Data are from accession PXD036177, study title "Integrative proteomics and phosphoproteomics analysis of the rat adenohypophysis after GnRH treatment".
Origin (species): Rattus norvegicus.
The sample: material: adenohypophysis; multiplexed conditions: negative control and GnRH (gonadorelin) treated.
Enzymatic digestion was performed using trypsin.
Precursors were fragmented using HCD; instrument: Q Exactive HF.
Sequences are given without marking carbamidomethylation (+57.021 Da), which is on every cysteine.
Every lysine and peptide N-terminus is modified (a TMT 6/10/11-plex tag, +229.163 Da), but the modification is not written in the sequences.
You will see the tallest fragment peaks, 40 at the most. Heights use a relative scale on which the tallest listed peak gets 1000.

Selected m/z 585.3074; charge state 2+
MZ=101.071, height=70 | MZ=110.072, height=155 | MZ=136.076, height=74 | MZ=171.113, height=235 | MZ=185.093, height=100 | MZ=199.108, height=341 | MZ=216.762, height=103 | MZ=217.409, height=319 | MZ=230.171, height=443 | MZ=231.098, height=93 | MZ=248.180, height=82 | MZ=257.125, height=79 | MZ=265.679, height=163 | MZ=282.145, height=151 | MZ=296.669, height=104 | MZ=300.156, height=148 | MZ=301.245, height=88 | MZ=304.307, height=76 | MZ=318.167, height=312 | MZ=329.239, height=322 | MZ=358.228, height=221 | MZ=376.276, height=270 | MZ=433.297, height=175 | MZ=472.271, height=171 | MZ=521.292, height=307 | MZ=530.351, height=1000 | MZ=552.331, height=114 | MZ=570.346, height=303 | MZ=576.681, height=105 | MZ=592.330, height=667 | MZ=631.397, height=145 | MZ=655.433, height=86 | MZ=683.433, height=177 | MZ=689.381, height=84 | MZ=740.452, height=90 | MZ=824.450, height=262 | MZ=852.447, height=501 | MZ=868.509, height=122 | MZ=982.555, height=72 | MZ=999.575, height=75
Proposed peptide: QYAPYPTT [confident, 98%]
Chemical formula: C52[13C]4H81N10[15N]O16
Monoisotopic mass: 1168.5967 Da
Precursor mass error: +3.0 ppm
Backbone bonds with an ion: 5 of 7
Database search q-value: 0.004
Protein: Secretogranin-1 (Chgb, O35314)
Location: 500-507
Taxon: Rattus norvegicus
Peak identities: 592.330 [b3]; 852.447 [b5]; 230.171 [tag ion]; 318.167 [y3]; 521.292 [b2]; 824.450 [a5]; 358.228 [b1]; 300.156 [y3-H2O]; 689.381 [b4]; 136.076 [imm Y]; 101.071 [imm Q]